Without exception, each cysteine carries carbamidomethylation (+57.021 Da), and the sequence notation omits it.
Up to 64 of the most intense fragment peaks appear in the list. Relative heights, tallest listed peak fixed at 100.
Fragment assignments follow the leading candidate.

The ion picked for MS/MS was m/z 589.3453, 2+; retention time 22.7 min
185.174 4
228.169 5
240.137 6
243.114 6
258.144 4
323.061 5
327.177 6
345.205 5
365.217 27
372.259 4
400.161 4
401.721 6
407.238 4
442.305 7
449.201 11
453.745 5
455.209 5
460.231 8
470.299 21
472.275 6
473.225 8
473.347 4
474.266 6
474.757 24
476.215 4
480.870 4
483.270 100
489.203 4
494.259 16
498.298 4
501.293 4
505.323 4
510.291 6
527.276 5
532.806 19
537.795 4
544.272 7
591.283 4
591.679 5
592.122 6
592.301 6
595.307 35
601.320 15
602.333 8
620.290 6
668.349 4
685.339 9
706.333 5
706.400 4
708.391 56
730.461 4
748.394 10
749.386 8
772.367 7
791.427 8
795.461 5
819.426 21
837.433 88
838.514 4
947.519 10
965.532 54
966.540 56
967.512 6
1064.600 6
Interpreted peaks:
* 483.270 = y8++
* 837.433 = y7
* 708.391 = y6
* 966.540 = y8 isotope
* 965.532 = y8
* 595.307 = y5
* 365.217 = y3
* 474.757 = y8-NH3++
* 470.299 = b4
* 819.426 = y7-H2O
* 532.806 = y9++
* 494.259 = y4
* 449.201 = internal-TEFA
* 947.519 = y8-H2O
* 473.225 = internal-ELTE
* 472.275 = internal-KELT
* 1064.600 = y9
* 474.266 = y8-H2O++
* 795.461 = b7-H2O
* 228.169 = internal-VK
* 407.238 = b7++
* 258.144 = internal-KE
Best match: LVKELTEFAK (prob. 0.99)
Explained intensity: 71%
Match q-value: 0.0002
Observed mass: 1176.676 Da
Stretches of unproven order: F8-K10

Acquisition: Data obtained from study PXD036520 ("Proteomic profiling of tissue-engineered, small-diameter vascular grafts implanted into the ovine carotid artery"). The sample derives from Ovis aries. Digestion enzyme: trypsin. Spectra from timsTOF Pro.